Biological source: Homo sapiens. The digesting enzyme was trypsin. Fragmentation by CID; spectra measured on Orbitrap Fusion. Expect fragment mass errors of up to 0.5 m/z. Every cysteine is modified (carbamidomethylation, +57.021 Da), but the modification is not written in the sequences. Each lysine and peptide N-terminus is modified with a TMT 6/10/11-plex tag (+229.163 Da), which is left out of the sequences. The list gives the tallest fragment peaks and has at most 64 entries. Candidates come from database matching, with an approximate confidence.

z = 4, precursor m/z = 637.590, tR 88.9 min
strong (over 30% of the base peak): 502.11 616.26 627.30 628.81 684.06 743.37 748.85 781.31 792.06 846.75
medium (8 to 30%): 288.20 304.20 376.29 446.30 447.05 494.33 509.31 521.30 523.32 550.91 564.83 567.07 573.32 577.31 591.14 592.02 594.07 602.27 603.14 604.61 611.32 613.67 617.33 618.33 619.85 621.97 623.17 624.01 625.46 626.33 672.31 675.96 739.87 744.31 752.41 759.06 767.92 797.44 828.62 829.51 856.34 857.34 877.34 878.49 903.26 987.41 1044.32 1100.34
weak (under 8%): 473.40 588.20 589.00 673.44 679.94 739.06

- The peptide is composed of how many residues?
  Number of residues: 18.

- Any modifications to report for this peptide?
  No.

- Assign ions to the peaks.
  304.20 [y(2)], 446.30 [y(5)++], 627.30 [y(8)++], 684.06 [y(9)++], 752.41 [y(10)++], 502.11 [y(10)+++], 781.31 [y(11)++], 846.75 [y(12)++], 573.32 [b(3)], 672.31 [b(4)], 743.37 [b(5)], 856.34 [b(6)], 987.41 [b(7)], 591.14 [b(9)++], 748.85 [b(16)+++], 792.06 [b(17)+++], 673.44 [b(4) M+1], 744.31 [b(5) M+1]

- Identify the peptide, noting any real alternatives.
  ITEVALMGHLSCDTKEER
Confidence: 99%